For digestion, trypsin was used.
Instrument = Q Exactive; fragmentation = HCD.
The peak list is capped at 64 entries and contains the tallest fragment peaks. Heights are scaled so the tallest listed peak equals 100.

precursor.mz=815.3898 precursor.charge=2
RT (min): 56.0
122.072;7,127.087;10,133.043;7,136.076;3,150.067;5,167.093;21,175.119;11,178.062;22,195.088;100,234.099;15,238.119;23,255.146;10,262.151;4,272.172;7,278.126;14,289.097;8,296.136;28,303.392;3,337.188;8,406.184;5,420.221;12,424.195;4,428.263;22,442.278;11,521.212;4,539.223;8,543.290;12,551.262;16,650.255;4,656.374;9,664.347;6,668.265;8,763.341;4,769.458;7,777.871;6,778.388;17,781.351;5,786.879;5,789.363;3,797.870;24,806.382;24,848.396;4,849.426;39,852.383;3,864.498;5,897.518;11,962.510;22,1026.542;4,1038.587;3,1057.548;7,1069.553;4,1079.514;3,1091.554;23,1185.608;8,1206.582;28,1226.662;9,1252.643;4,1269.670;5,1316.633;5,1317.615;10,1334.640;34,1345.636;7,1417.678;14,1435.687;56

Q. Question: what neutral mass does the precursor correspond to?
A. From (m/z − 1.00728) × 2 we get 1628.765 Da.

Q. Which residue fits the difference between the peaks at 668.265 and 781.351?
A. A gap of 113.086 fits leucine or isoleucine (L/I), residue mass 113.084.

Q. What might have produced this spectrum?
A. GHTQDEIANIMGTSR - 0.99

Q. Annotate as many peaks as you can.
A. 175.119 (y1+), 262.151 (y2+), 420.221 (y4+), 551.262 (y5+), 664.347 (y6+), 778.388 (y7+), 849.426 (y8+), 962.510 (y9+), 1091.554 (y10+), 1206.582 (y11+), 1334.640 (y12+), 1435.687 (y13+), 786.879 (y14++), 195.088 (b2+), 296.136 (b3+), 424.195 (b4+), 539.223 (b5+), 668.265 (b6+), 781.351 (b7+), 852.383 (b8+), 1079.514 (b10+), 1316.633 (y12-H2O+), 1317.615 (y12-NH3+), 1417.678 (y13-H2O+), 777.871 (y14-H2O++), 278.126 (b3-H2O+), 406.184 (b4-H2O+), 521.212 (b5-H2O+), 650.255 (b6-H2O+), 763.341 (b7-H2O+), 167.093 (a2+), 806.382 (p-H2O++)

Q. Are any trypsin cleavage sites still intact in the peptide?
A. No missed sites.

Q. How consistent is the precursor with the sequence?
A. We calculate m/z 815.3861, so the error is +4.5 ppm.

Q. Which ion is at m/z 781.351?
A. The m/z 781.351 peak is b7+, meaning the first 7 residues (GHTQDEI), charge 1+.